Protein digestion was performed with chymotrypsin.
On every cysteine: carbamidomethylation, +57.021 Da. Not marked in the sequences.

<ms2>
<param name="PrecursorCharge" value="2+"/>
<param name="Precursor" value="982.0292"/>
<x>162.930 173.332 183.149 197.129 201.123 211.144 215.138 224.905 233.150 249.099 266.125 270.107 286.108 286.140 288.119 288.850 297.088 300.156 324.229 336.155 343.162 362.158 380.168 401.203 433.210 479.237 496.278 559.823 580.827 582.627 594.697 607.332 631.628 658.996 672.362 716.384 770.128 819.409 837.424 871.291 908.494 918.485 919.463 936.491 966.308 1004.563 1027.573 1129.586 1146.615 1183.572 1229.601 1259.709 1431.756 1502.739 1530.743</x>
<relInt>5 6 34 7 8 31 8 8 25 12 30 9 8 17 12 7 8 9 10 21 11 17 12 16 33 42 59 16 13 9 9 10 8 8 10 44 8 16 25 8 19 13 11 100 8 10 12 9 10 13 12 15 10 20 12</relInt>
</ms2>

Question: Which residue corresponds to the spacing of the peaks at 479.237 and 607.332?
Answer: It works out to 128.095, which fits lysine (K) (residue mass 128.095).

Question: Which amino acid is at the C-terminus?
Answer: It is leucine or isoleucine (L/I).

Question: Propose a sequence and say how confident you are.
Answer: HQNVKTEVPLLGDIGETL - very high, 99%

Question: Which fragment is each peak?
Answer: b8 at 936.491 | internal-PLLGD at 496.278 | b13++ at 716.384 | b4 at 479.237 | internal-PL-CO at 183.149 | internal-PL at 211.144 | b2 at 266.125 | y2 at 233.150 | b7 at 837.424 | a8 at 908.494 | b3-H2O at 362.158 | internal-LGD at 286.140 | y4-H2O at 401.203 | b7-H2O at 819.409 | b11 at 1259.709 | b8-H2O at 918.485 | y10 at 1027.573 | internal-GET at 288.119 | b3 at 380.168 | b2-NH3 at 249.099 | b8-NH3 at 919.463 | internal-GDIG at 343.162 | b13 at 1431.756 | b5 at 607.332 | internal-PLL at 324.229 | internal-IGE at 300.156 | internal-GET-H2O at 270.107 | y2-H2O at 215.138 | internal-VP at 197.129

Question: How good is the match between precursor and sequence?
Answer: The calculated m/z is 982.0284, so the error is +0.8 ppm.

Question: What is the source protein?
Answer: 2-hydroxyacyl-CoA lyase (hacl-1, Q17474), residues 371 to 388.

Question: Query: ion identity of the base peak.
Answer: The ion b8 accounts for m/z 936.491: the first 8 residues (HQNVKTEV), charge 1+.

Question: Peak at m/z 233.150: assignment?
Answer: m/z 233.150 is due to y2, that is, the last 2 residues (TL), charge 1+.